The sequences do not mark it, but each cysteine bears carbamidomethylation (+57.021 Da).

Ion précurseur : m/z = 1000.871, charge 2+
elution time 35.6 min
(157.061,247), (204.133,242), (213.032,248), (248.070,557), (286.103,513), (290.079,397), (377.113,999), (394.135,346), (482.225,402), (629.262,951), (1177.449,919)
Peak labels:
204.133,y2
248.070,b2
290.079,internal CE
377.113,b3
482.225,y4
629.262,y5
1177.449,y10
Top candidate: SCECSSLSDSCVM[Oxidation]YDGK (confidence 90%)
Elemental formula: C76H121N21O34S4
Cleavages seen: 6 of 16
Source protein: Tetraspanin (TSPAN8, A0A8C0S7T2)
Taxon: Canis lupus
Observed mass: 1999.727 Da
Residues the ladder does not order: S1-C2, C4-L7, S8-V12, Y14-D15, G16-K17

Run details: Taxon: Canis lupus familiaris. Recorded for this sample: strain: MDCK; material: small extracellular vesicles (100,000 g pellet) from conditioned medium; medium: culture medium without fetal bovine serum. Proteolytic enzyme: trypsin. The mass spectrometer used for acquisition was Q Exactive.